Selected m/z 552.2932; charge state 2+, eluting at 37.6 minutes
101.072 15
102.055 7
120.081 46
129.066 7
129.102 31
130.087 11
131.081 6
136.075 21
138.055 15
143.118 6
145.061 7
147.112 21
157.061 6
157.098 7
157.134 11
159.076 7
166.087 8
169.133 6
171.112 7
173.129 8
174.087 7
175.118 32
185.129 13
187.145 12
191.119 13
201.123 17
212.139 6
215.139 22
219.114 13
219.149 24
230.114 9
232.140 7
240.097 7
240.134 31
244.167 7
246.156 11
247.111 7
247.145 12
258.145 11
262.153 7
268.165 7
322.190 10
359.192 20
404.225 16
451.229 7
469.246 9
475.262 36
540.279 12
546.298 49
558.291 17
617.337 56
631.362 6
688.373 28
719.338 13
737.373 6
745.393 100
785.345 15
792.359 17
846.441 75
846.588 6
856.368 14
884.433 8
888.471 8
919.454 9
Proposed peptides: {"GSITGAAAAATGR": 0.99}
Chemical formula: C44H78N16O17; Mass error: -1.1 ppm; Explained intensity: 57%; Cleavages seen: 10 of 12; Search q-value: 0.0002; Residues whose order the peaks leave open: G1-S2, A10-T11
Peak annotations:
- y9, 745.39
- y10, 846.44
- y7, 617.34
- y6, 546.30
- y5, 475.26
- y1, 175.12
- b3-18, 240.13
- y8, 688.37
- int IT, 215.14
- b4, 359.19
- int SI, 201.12
- b7, 558.29
- y4, 404.23
- int GA-28, 101.07
- b7-18, 540.28
- int IT-28, 187.15
- b3, 258.15
- b6-18, 469.25
- int TGA, 230.11
- int SI-28, 173.13
- b2, 145.06
- int GA, 129.07
- y2, 232.14
- int TG, 159.08
- int TG-28, 131.08

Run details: Sample origin: Marchantia polymorpha. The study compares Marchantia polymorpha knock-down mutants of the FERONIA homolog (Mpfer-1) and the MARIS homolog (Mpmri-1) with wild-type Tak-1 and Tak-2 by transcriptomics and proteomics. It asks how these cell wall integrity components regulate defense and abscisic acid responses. Recorded for this sample: run type: fraction series; material: thallus with rhizoids; pooled conditions: Tak-1, Tak-2, Mpfer-1, Mpmri-1; extract: strong cation exchange fractionation; fraction: SCX fraction 5. Cleavage enzyme: trypsin. Peptides were fragmented with HCD and the spectra were recorded on Q Exactive Plus.